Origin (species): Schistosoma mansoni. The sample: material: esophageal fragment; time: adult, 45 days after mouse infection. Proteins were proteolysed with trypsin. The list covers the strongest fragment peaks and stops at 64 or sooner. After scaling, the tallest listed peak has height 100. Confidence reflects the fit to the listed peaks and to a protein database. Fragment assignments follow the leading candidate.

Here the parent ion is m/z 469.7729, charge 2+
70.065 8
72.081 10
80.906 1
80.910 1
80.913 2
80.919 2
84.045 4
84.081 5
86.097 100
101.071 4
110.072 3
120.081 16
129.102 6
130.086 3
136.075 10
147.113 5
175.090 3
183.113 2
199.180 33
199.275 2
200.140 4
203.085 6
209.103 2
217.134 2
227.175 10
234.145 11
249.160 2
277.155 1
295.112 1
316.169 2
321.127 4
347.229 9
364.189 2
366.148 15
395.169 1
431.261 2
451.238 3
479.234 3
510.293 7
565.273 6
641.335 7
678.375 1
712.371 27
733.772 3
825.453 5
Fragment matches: y1 at 147.113, y2 at 234.145, y3 at 347.229, y4 at 510.293, y5 at 641.335, y6 at 712.371, y7 at 825.453, b2 at 227.175, y1-H2O at 129.102, y1-NH3 at 130.086, a2 at 199.180, internal-AM-CO at 175.090, internal-AM at 203.085, internal-YL-CO at 249.160, internal-YL at 277.155, internal-MY at 295.112, internal-LAM at 316.169, internal-YLS at 364.189, internal-AMY at 366.148, internal-LAMY at 479.234, K-NH3 immonium at 84.081, L/I immonium at 86.097, Y immonium at 136.075
Best match: LLAMYLSK (very strong, 99%)
Share of listed intensity explained: 76%
Bond coverage: 7 of 7